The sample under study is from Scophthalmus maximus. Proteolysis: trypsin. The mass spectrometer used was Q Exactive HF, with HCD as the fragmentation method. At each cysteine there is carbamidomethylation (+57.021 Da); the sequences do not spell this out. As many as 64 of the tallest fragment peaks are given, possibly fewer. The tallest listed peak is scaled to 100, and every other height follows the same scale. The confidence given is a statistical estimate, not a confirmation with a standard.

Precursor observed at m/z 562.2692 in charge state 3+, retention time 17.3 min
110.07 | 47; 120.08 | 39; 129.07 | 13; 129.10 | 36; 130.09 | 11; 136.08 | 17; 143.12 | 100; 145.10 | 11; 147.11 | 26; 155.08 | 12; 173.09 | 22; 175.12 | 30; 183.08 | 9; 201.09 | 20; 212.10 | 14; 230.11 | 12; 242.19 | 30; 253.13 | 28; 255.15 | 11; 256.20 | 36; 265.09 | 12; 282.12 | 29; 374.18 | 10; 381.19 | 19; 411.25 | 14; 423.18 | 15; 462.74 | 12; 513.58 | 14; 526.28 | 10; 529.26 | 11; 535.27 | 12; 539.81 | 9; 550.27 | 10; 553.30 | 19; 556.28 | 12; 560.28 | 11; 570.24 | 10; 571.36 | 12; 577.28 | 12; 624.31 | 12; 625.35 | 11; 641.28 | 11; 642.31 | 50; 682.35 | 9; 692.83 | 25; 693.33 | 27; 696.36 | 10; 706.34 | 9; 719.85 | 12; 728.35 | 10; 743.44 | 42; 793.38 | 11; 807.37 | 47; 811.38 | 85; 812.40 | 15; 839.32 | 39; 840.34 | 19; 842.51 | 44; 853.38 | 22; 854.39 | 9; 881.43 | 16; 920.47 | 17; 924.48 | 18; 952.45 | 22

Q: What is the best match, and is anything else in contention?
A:
1) GATATPEHITELCER [near certain]

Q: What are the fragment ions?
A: [(175.12, "y1"), (577.28, "y4"), (807.37, "y6"), (920.47, "y7"), (529.26, "y8++"), (642.31, "y10++"), (692.83, "y11++"), (728.35, "y12++"), (129.07, "b2"), (230.11, "b3"), (212.10, "b3-H2O"), (374.18, "b8-H2O++"), (556.28, "precursor-H2O+++"), (110.07, "imm. H"), (693.33, "y11++ 13C")]

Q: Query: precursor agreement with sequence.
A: From the calculated m/z, 562.2702, an error of -1.7 ppm follows.

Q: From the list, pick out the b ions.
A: b2 and b3.

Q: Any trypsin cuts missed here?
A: No missed cleavages.

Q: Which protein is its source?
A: Putative unconventional myosin-IXb-like isoform 2 (SMAX5B_006459, A0A2U9BIH7), residues 868 to 882; it is shared, with other genes numbering 2.